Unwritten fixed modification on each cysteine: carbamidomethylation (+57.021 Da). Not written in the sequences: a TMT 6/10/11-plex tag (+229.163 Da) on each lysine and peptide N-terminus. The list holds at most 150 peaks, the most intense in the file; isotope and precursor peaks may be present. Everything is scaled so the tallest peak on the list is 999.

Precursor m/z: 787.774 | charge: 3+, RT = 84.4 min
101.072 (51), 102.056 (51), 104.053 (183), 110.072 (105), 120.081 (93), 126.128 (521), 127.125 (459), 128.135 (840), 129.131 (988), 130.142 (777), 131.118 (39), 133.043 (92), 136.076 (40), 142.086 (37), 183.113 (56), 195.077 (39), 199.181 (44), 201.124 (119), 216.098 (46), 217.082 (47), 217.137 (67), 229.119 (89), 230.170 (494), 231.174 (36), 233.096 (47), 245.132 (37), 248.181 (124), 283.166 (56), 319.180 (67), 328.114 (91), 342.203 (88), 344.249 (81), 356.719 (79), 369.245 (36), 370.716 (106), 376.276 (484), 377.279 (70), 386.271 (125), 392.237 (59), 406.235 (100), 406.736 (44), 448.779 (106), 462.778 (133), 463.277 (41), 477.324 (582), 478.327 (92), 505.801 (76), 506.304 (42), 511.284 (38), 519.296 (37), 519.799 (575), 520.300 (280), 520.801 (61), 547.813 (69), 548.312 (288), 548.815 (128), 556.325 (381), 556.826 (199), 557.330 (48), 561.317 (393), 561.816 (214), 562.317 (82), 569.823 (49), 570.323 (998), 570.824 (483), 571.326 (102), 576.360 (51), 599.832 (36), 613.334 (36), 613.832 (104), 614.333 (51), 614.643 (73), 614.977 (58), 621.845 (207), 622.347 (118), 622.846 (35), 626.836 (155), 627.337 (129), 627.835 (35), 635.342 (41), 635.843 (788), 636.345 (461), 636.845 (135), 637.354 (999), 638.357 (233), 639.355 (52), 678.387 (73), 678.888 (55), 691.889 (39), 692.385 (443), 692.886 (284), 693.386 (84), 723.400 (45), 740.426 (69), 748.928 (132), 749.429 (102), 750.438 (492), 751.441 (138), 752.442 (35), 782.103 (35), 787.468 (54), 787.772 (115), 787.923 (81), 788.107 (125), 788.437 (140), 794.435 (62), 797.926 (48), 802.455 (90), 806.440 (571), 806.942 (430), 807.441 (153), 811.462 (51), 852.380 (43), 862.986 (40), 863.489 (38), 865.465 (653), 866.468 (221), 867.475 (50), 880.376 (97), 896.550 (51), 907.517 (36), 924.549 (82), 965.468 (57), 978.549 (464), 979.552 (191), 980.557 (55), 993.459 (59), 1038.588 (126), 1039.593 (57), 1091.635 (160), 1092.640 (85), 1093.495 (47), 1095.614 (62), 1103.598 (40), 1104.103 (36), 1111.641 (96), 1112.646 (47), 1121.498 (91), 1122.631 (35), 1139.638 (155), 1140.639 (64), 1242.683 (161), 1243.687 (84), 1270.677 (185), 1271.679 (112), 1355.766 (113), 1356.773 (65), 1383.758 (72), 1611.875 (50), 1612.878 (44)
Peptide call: RPQEALNTMILDICTK 99%
PTMs: only the fixed ones
Calculated monoisotopic mass: 2360.2962 Da
Matched intensity: 83%
Bonds covered: 13 of 15
Protein match: Complement C3 (C3, A0ABI8ASN1)
Protein positions: 1454-1469
Protein's organism: Felis catus
Stretches of unproven order: P2-E4
Interpreted peaks:
Imm-Q 101.07
Imm-E 102.06
Imm-M 104.05
reporter ion 126.13
reporter ion 127.13
reporter ion 128.14
reporter ion 129.13
reporter ion 130.14
Imm-C(cam) 133.04
int(LD-28) 201.12
int(NT) 216.10
int(MI-28) 217.14
int(LD) 229.12
intact tag 230.17
intact tag+i 231.17
int(TM) 233.10
int(MI) 245.13
y3^2 319.18
int(ILD) 342.20
b4^2 370.72
y1 376.28
y1+i 377.28
b1 386.27
b5^2 406.24
b5^2+i 406.74
b6^2 462.78
b6^2+i 463.28
y2 477.32
y2+i 478.33
b7-17^2 511.28
b7^2 519.80
b7^2+i 520.30
b7^2+2i 520.80
b8-18^2 561.32
b8-18^2+i 561.82
b8-18^2+2i 562.32
b8^2 570.32
b8^2+i 570.82
b8^2+2i 571.33
b9-18^2 626.84
b9-18^2+i 627.34
b9-18^2+2i 627.84
b9^2 635.84
b9^2+i 636.35
b9^2+2i 636.85
y3 637.35
y3+i 638.36
y3+2i 639.36
b10^2 692.39
b10^2+i 692.89
b10^2+2i 693.39
b4-17 723.40
b4 740.43
b11^2 748.93
b11^2+i 749.43
y4 750.44
y4+i 751.44
y4+2i 752.44
p-17^3 782.10
p^3 787.77
p^3+i 788.11
p^3+2i 788.44
b5-17 794.44
b12-17^2 797.93
b12^2 806.44
b12^2+i 806.94
b12^2+2i 807.44
b5 811.46
b13^2 862.99
b13^2+i 863.49
y5 865.47
y5+i 866.47
y5+2i 867.48
a6 896.55
b6-17 907.52
b6 924.55
y6 978.55
y6+i 979.55
y6+2i 980.56
b7 1038.59
b7+i 1039.59
y7 1091.64
y7+i 1092.64
a8 1111.64
a8+i 1112.65
b8 1139.64
b8+i 1140.64
a9 1242.68
a9+i 1243.69
b9 1270.68
b9+i 1271.68
a10 1355.77
a10+i 1356.77
b10 1383.76
b12 1611.88
b12+i 1612.88

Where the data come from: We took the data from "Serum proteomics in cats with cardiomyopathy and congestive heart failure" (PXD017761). This one is from Felis catus. The protease used was trypsin. The mass spectrometer was Q Exactive.